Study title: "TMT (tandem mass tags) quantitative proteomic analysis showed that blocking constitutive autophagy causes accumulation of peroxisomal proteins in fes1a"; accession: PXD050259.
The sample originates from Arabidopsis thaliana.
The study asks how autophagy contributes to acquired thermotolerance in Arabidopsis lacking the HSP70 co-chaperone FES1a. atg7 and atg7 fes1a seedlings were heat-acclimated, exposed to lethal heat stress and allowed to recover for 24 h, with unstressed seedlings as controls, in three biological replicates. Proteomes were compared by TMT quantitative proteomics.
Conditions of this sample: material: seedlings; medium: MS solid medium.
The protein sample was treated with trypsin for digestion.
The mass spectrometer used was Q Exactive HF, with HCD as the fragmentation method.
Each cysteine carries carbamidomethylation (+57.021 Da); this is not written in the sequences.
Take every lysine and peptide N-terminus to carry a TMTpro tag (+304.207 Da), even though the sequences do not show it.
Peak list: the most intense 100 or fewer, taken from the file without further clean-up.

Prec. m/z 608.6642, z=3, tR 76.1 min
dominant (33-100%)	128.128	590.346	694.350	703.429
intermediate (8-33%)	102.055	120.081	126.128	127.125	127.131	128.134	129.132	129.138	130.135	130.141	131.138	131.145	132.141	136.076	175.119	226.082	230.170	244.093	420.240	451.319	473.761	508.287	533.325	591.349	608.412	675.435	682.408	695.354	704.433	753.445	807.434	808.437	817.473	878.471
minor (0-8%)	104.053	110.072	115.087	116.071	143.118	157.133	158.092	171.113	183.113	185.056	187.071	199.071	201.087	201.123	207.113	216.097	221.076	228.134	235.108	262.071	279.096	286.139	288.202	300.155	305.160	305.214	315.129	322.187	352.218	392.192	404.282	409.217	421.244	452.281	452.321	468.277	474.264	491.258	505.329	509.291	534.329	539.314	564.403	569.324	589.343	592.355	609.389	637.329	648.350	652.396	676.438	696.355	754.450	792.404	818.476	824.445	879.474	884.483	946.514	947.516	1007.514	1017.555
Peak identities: 102.055 -> immonium E, 120.081 -> immonium F, 126.128 -> tag reporter, 127.125 -> tag reporter, 127.131 -> tag reporter, 128.128 -> tag reporter, 128.134 -> tag reporter, 129.132 -> tag reporter, 129.138 -> tag reporter, 130.135 -> tag reporter, 130.141 -> tag reporter, 131.138 -> tag reporter, 131.145 -> tag reporter, 132.141 -> tag reporter, 143.118 -> int. LG-28, 158.092 -> y1-17, 171.113 -> int. LG, 175.119 -> y1, 187.071 -> int. GE, 201.087 -> int. EA, 207.113 -> int. SF-28, 216.097 -> int. NE-28, 226.082 -> int. NE-18, 228.134 -> int. IN, 235.108 -> int. SF, 244.093 -> int. NE, 286.139 -> int. GEV, 300.155 -> int. LGE, 305.160 -> y2-17, 305.214 -> intact tag, 315.129 -> int. NEA, 322.187 -> y2, 392.192 -> y3-17, 409.217 -> y3, 420.240 -> b1, 421.244 -> b1+i, 491.258 -> y4-17, 505.329 -> a2, 508.287 -> y4, 509.291 -> y4+i, 533.325 -> b2, 534.329 -> b2+i, 590.346 -> b3, 591.349 -> b3+i, 592.355 -> b3+2i, 637.329 -> y5, 675.435 -> a4, 676.438 -> a4+i, 694.350 -> y6, 695.354 -> y6+i, 696.355 -> y6+2i, 703.429 -> b4, 704.433 -> b4+i, 807.434 -> y7, 808.437 -> y7+i, 817.473 -> b5, 818.476 -> b5+i, 878.471 -> y8, 879.474 -> y8+i, 946.514 -> b6, 947.516 -> b6+i, 1007.514 -> y9, 1017.555 -> b7
Best hit: DLGINEALGEVSFR [99%]
Formula: C74[13C]7H131N19[15N]2O26
Error: -2.3 ppm
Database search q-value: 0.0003
From protein: Fe-S cluster assembly factor HCF101, chloroplastic (HCF101, Q6STH5)
Protein positions: 107-120
Taxon: Arabidopsis thaliana
Measured neutral mass: 1822.971 Da